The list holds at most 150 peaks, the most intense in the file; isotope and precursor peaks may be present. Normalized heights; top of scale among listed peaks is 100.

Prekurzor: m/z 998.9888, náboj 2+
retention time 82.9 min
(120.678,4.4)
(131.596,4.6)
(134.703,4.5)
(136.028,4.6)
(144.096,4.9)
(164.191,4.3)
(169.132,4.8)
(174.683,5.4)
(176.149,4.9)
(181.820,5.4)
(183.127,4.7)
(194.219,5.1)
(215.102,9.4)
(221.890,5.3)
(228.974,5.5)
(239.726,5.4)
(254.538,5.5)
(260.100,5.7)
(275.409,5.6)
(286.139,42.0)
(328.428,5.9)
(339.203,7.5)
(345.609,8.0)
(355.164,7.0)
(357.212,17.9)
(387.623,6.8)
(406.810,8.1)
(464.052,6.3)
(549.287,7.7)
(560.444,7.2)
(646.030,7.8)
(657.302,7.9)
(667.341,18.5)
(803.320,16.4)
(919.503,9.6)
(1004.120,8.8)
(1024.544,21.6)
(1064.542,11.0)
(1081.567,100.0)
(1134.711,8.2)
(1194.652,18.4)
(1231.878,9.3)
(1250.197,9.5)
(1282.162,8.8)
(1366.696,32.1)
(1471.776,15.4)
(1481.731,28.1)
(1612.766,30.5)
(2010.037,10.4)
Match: VDAVMDGDIGPFIESYLR
Confidence in the match: 0.99
Precursor mass error: +0.9 ppm | Share of listed intensity explained: 55% | Backbone bonds with an ion: 9 of 17 | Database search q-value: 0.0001 | Source protein: Peptide chain release factor 2 (prfB, Q99VM1) | Organism: Staphylococcus aureus
What each peak is: y5+ (667.341), y8+ (1024.544), y9+ (1081.567), y10+ (1194.652), y12+ (1366.696), y13+ (1481.731), y14+ (1612.766), b2+ (215.102), b3+ (286.139), b8+ (803.320), y9-NH3+ (1064.542)

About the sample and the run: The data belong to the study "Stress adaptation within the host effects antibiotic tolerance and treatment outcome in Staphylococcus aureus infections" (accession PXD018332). Sample: Staphylococcus aureus. Sample details: extract: insoluble protein fraction, trypsin digest. Digestion protease: trypsin. MS used: Q Exactive.